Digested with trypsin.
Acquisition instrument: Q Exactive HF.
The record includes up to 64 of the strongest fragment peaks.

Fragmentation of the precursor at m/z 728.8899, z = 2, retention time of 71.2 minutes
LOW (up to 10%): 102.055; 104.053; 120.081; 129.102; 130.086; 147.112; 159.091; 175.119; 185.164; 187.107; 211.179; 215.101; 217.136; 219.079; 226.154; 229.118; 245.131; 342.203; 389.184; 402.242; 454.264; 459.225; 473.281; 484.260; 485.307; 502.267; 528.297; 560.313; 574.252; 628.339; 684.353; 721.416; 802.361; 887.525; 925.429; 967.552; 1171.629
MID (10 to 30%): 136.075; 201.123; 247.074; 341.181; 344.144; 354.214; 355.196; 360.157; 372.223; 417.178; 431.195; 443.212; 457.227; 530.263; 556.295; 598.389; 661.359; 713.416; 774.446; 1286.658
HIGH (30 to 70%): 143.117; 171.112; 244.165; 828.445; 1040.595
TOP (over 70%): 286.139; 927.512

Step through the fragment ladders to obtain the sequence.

From precursor m/z 728.8899 and charge 2+, the neutral mass comes to 1455.765 Da.

The y series goes from the C-terminus, and its starting value is water plus a proton (19.018):
y1 147.112: +128.094 = K
y2 244.165: +97.053 = P
y3 372.223: +128.058 = Q
y4 485.307: +113.084 = L/I
y5 598.389: +113.082 = L/I
y6 713.416: +115.027 = D
y7 828.445: +115.029 = D
y8 927.512: +99.067 = V
y9 1040.595: +113.083 = L/I
y10 1171.629: +131.034 = M
y11 1286.658: +115.029 = D
The whole peptide (MH+) lies 170.11 above the last y ion, matching possibly A + V, or G + L/I (order not shown)

b-ion series, N-terminus onward, starting at 1.007 (a proton):
b2 171.112: +170.105 = possibly A + V, or G + L/I (order not shown)
b3 286.139: +115.027 = D
b4 417.178: +131.039 = M
b5 530.263: +113.085 = L/I

The steps fix <170.105>DMLVDDLLQPK, where a mass stands for residues that they leave open. Leu and Ile weigh the same, so both are written L.

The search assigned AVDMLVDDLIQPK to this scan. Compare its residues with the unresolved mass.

The gap of 170.105 is AV, calculated 170.106.
Whole peptide: calculated 1455.764 Da, measured 1455.765.

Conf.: near certain, 99%
Fragment matches: [(104.053, "imm(M)"), (129.102, "y(1)-18"), (130.086, "y(1)-17"), (143.117, "a(2)"), (147.112, "y(1)"), (171.112, "b(2)"), (187.107, "int(VD-28)"), (201.123, "int(DL-28)"), (215.101, "int(VD)"), (217.136, "int(ML-28)"), (219.079, "int(DM-28)"), (226.154, "y(2)-18"), (229.118, "int(DL)"), (244.165, "y(2)"), (245.131, "int(ML)"), (247.074, "int(DM)"), (286.139, "b(3)"), (342.203, "int(DLI)"), (344.144, "int(DDL)"), (354.214, "y(3)-18"), (355.196, "y(3)-17"), (360.157, "int(DML)"), (372.223, "y(3)"), (389.184, "a(4)"), (417.178, "b(4)"), (443.212, "int(LVDD)"), (457.227, "int(DDLI)"), (459.225, "int(VDML)"), (485.307, "y(4)"), (502.267, "a(5)"), (530.263, "b(5)"), (598.389, "y(5)"), (713.416, "y(6)"), (828.445, "y(7)"), (927.512, "y(8)"), (1040.595, "y(9)"), (1171.629, "y(10)"), (1286.658, "y(11)")]
Likely interfering peptide: NSVGSDC[+57.0215]YVADEIITSAAGVR [z=3] - y(1) 175.119, y(4) 402.242, y(5) 473.281, y(6) 560.313, y(7) 661.359, y(8) 774.446, y(9) 887.525